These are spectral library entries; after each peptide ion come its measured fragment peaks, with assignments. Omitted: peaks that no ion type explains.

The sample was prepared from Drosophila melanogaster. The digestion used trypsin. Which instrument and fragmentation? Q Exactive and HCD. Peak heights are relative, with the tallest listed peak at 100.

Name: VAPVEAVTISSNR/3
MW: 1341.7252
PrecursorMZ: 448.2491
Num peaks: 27
143.118 26 a2
169.133 34 int PV-CO
171.113 16 b2
173.129 4 int VT-CO
175.119 16 y1
187.144 23 int TI-CO
197.128 22 int PV
201.123 5 int VT
215.139 5 int TI
268.165 5 b3
272.135 7 y2-NH3
300.156 5 int VEA
326.171 25 int PVE
376.194 20 y3
397.208 39 int APVE
446.198 7 y4-NH3
463.225 100 y4
480.242 5 y9-NH3++
496.277 16 b5
539.318 4 a6
567.312 13 b6
576.309 31 y5
597.325 4 int PVEAVT
677.357 37 y6
776.426 4 y7
847.463 6 y8
976.503 10 y9
Assignment confidence: very strong

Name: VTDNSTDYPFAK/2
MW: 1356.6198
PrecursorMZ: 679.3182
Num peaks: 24
120.081 23 imm F
129.102 38 y1-H2O
130.086 19 y1-NH3
136.076 40 imm Y
147.113 33 y1
171.077 13 int ST-H2O
173.128 68 a2
183.113 20 b2-H2O
189.087 10 int ST
200.139 11 y2-H2O
201.123 45 b2
202.082 14 int NS
217.081 20 int TD
218.150 24 y2
245.129 12 int PF
298.139 13 b3-H2O
316.166 15 int PFA
462.271 100 y4
625.336 40 y5
740.363 18 y6
841.413 22 y7
928.443 26 y8
1042.484 11 y9
1157.512 23 y10
Assignment confidence: very strong

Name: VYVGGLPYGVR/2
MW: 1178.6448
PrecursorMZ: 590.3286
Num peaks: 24
115.050 4 int GG
129.102 4 int VG-CO
136.076 80 imm Y
157.097 3 int VG
158.093 2 y1-NH3
175.119 11 y1
214.119 9 int VGG
233.129 4 int PY-CO
235.144 100 a2
261.123 2 int PY
263.139 54 b2
296.166 3 y5++
314.181 3 y3-NH3
318.144 4 int PYG
320.161 3 int YVG
327.202 4 int VGGL
331.205 4 y3
417.214 3 int PYGV
574.298 11 y5-NH3
704.411 4 y6
761.430 15 y7
818.452 87 y8
917.520 77 y9
1080.584 7 y10
Assignment confidence: very strong